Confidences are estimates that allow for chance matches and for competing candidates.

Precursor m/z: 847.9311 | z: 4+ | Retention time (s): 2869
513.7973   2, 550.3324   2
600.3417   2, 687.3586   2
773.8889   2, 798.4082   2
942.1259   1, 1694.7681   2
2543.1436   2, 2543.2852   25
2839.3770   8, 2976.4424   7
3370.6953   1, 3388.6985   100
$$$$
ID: SLVIHPATTTHSQC[Carbamidomethyl]TEEELLDQGIKPNTIR (60%)
Fragment ions: {"prec": 3388.6985, "y25": 2839.3770, "y26": 2976.4424, "b5": 550.3324, "y9^2": 513.7973, "b13^2": 687.3586, "y5": 600.3417}

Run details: Digestion enzyme: trypsin.